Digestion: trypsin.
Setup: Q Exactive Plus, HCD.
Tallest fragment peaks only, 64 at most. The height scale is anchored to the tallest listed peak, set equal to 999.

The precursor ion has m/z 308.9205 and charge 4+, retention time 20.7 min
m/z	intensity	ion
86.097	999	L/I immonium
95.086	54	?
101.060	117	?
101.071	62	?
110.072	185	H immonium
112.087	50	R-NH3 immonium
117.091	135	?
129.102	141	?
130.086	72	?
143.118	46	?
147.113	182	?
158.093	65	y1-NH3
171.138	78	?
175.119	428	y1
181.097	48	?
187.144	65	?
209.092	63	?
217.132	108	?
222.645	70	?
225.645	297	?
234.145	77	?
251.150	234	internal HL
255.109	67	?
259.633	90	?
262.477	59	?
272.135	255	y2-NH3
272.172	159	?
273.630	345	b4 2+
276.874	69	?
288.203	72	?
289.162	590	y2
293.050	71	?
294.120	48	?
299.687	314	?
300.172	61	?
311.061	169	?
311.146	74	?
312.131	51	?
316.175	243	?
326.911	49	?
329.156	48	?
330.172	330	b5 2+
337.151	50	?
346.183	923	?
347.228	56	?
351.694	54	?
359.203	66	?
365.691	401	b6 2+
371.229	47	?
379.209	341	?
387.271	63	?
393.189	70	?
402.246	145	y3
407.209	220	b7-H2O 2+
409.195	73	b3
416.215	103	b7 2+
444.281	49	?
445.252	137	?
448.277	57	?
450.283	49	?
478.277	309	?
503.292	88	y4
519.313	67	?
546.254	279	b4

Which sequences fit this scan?
HRDHLATINR (confidence 99%)

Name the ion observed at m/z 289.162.
Ion y2 is the peak at m/z 289.162: the last 2 residues (NR), charge 1+.

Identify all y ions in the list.
y1, y2, y3 and y4.

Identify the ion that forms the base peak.
m/z: 86.097 | Ion: L/I immonium | Description: the immonium ion of leucine or isoleucine

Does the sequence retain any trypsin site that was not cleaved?
1 left uncut: after R2.